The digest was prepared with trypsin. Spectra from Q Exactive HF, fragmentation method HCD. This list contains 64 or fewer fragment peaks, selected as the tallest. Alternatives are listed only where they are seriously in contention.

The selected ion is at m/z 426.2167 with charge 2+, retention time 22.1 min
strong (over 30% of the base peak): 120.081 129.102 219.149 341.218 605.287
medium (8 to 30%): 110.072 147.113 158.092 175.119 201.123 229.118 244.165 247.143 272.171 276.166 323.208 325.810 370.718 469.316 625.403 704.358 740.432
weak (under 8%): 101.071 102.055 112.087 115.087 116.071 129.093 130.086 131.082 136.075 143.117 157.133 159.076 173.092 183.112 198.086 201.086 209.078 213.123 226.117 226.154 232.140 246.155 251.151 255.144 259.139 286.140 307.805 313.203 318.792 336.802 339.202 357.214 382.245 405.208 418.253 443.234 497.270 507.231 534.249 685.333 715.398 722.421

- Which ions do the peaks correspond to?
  [(102.055, "Imm-E"), (112.087, "Imm-R-17"), (120.081, "Imm-F"), (158.092, "y1-17"), (173.092, "int AE-28"), (175.119, "y1"), (201.086, "int AE"), (219.149, "a2"), (247.143, "b2"), (259.139, "y2-17"), (276.166, "y2"), (405.208, "y3"), (534.249, "y4"), (605.287, "y5"), (704.358, "y6")]

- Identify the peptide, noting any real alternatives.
  FVAEETR (confidence 99%)

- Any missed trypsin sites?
  Zero missed sites.

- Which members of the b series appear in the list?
  b2.